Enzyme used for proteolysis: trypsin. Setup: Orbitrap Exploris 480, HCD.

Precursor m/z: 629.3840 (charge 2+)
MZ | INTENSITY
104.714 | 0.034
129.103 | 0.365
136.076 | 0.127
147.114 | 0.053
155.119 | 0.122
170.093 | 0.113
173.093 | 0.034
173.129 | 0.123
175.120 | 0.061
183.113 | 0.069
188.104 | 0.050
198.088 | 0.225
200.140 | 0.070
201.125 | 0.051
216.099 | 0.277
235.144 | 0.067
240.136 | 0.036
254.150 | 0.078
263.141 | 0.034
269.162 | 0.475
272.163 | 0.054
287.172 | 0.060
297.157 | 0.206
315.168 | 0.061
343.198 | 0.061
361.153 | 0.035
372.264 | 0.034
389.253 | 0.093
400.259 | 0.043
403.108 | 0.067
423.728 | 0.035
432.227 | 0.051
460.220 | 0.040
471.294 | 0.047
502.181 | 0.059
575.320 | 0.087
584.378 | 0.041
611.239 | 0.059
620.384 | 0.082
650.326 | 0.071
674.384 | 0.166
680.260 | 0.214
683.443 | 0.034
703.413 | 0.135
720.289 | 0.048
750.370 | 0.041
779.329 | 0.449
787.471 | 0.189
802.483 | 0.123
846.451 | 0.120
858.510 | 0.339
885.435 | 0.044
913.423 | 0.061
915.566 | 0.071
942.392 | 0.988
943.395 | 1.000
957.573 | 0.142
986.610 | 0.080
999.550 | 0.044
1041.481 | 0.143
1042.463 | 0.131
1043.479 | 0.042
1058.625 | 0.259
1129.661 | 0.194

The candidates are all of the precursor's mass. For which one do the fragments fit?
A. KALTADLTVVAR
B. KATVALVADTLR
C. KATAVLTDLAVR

Answer: B
b and y ions matched in the spectrum: 4 for A, 14 for B and 9 for C.

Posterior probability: 99%
Fragment ions: 175.120 [y1], 183.113 [b2-NH3], 200.140 [b2], 254.150 [internal ATV-H2O], 272.163 [internal ATV], 343.198 [internal ATVA], 372.264 [a4], 389.253 [y3], 400.259 [b4], 471.294 [b5], 575.320 [y5], 584.378 [b6], 674.384 [y6], 683.443 [b7], 787.471 [y7], 858.510 [y8], 957.573 [y9], 1058.625 [y10], 1129.661 [y11]